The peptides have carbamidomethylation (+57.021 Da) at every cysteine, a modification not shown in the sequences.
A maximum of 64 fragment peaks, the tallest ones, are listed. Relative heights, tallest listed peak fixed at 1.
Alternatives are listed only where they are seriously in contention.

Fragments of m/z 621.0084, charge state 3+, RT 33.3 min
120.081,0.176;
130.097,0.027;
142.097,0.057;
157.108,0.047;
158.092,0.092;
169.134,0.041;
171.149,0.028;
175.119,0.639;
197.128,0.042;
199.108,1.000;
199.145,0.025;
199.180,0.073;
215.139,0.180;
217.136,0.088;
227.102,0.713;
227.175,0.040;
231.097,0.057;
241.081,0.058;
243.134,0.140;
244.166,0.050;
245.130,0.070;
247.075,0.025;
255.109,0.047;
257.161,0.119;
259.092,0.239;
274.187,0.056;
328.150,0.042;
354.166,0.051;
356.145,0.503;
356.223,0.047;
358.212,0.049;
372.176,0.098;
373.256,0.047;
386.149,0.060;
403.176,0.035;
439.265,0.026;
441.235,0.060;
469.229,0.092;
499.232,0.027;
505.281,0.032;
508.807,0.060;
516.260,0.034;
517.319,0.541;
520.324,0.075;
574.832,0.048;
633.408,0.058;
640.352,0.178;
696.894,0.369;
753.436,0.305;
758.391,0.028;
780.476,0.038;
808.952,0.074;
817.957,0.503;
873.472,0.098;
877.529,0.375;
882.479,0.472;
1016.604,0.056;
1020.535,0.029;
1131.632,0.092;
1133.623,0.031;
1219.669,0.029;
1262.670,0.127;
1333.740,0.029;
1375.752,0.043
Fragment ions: 175.119 y1 +R, 274.187 y2 +V, 373.256 y3 +V, 520.324 y4 +F, 633.408 y5 +L, 780.476 y6 +F, 877.529 y7 +P, 439.265 y7^2+, 517.319 y8^2+ +R, 574.832 y9^2+ +D, 640.352 y10^2+ +M, 696.894 y11^2+ +I, 753.436 y12^2+ +I, 817.957 y13^2+ +E, 882.479 y14^2+ +E, 227.102 b2 +PE, 356.145 b3 +E, 469.229 b4 +I, 157.108 y1-H2O, 158.092 y1-NH3, 257.161 y2-NH3, 1016.604 y8-NH3, 508.807 y8-NH3^2+, 1131.632 y9-NH3, 1262.670 y10-NH3, 1375.752 y11-NH3, 808.952 y13-H2O^2+, 873.472 y14-H2O^2+, 199.108 a2, 328.150 a3, 441.235 a4, 171.149 internal VV-CO, 199.145 internal VV, 199.180 internal II-CO, 215.139 internal EI-CO, 217.136 internal IM-CO, 227.175 internal II, 231.097 internal EE-CO, 241.081 internal EE-H2O, 243.134 internal EI, 245.130 internal IM, 247.075 internal MD, 259.092 internal EE, 354.166 internal EEI-H2O, 358.212 internal PFL, 372.176 internal EEI, 403.176 internal MDR, 505.281 internal PFLF, 516.260 internal IMDR, 120.081 imm F
Candidates:
1. PEEIIMDRPFLFVVR: 0.99
Formula: C87H137N21O22S; Calculated mass: 1859.9968 Da; Mass error: +3.5 ppm; Explained intensity: 94%; Taxon: Homo sapiens; Precursor neutral mass: 1860.003 Da; Cleavage: one end was not made by the enzyme; Order not fixed by the main ion series: none

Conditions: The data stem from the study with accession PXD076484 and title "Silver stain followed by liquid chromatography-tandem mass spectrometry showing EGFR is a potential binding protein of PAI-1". The analysed material came from Homo sapiens. The sample: strain: Panc-1; material: pancreatic ductal adenocarcinoma cells; treatment: pull-down with bait Flag-PAI-1; extract: anti-Flag immunoprecipitate. The digest was prepared with trypsin. Spectra from Q Exactive Plus, fragmentation method HCD.